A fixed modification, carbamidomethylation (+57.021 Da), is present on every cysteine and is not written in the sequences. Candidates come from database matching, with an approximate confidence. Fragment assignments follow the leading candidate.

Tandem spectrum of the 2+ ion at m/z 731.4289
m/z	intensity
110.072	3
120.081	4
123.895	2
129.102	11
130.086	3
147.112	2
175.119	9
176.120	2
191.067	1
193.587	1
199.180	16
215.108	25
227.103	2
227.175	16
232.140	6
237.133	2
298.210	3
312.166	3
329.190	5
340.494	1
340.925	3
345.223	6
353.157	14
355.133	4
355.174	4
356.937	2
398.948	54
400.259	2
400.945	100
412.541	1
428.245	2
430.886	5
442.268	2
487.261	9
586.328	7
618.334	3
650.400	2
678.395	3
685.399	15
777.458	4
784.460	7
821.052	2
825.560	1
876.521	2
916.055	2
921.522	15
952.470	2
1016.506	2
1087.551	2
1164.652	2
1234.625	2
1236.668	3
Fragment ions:
110.07  imm. H
175.12  y1
199.18  a2
227.18  b2
232.14  y2
298.21  b3
312.17  y3-NH3
329.19  y3
442.27  b5
487.26  y5
586.33  y6
618.33  y13 2+
650.40  a7
678.40  b7
685.40  y7
777.46  b8
784.46  y8
876.52  b9
921.52  y9
1164.65  y12
Assignment: ILASGVHVVVGTPGR 0.99
Modifications: none | Theoretical neutral mass: 1460.8463 Da | Error: -2.1 ppm | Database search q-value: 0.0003

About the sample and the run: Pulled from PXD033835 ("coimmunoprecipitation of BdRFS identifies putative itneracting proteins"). Organism: Brachypodium distachyon. Sample details: material: leaf; health: healthy; extract: co-immunoprecipitation eluate, in-gel trypsin digest. Proteins were proteolysed with trypsin. The instrument was Q Exactive HF. Fragments with a clear isotope pattern were recalculated as singly charged ions.